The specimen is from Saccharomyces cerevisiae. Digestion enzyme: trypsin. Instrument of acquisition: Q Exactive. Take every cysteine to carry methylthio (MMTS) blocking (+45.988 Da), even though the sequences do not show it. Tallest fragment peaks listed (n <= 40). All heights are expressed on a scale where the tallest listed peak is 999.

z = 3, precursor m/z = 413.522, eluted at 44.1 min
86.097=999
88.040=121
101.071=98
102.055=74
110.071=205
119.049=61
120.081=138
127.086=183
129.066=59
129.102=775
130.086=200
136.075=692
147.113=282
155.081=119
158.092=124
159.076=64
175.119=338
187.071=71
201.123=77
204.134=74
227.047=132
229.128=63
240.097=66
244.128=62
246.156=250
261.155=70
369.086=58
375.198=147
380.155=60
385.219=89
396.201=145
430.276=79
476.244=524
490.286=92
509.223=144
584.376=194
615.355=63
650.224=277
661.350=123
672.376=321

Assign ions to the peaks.
86.097 imm. L/I, 88.040 imm. D, 101.071 imm. Q, 102.055 imm. E, 158.092 y1-NH3, 175.119 y1, 229.128 y2-NH3, 246.156 y2, 375.198 y3, 476.244 y4, 650.224 b5

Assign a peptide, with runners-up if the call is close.
- KCEQDITEAR (0.99)

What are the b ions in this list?
b5.

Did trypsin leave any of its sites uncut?
Missed after K1; count 1.

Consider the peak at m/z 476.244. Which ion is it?
mz=476.244; ion=y4; description=the last 4 residues (TEAR), charge 1+

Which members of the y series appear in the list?
y1, y2, y3 and y4.